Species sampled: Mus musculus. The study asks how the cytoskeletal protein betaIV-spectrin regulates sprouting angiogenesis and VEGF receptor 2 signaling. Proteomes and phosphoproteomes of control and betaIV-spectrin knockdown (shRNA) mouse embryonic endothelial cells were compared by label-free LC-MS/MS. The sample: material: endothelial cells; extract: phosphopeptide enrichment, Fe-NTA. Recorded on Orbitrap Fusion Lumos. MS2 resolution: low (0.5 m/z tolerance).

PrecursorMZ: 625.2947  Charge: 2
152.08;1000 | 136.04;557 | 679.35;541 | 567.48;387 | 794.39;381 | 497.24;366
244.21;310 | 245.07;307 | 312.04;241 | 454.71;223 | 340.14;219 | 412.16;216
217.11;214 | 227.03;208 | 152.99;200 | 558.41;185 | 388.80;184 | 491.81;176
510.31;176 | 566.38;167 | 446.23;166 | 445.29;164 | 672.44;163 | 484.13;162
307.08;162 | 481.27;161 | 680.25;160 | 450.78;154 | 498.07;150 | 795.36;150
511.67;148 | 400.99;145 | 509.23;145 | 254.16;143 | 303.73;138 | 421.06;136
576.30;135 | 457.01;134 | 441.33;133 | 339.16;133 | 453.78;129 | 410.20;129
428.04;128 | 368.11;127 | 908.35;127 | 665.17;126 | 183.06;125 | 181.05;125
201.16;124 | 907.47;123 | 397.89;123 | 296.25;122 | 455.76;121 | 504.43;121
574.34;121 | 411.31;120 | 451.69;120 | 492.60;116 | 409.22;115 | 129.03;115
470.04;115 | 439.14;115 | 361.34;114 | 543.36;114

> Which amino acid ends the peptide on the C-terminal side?
Lysine, written K.

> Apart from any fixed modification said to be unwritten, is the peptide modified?
Yes. To report: phosphorylation on S6.

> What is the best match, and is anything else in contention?
1. EDLDLS[Phospho]PRPK, probability 99%

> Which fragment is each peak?
244.21 = y2, 497.24 = y4, 129.03 = y1-H2O, 566.38 = y5-H3PO4, 679.35 = y6-H3PO4, 794.39 = y7-H3PO4, 907.47 = y8-H3PO4, 227.03 = b2-H2O, 340.14 = b3-H2O, 908.35 = b8-H3PO4, 217.11 = a2, 576.30 = precursor-H3PO4++, 498.07 = y4 13C, 680.25 = y6-H3PO4 13C, 795.36 = y7-H3PO4 13C

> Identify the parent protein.
DNA endonuclease RBBP8 (Rbbp8, Q80YR6), residues 866 to 875.

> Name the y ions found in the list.
y2 and y4.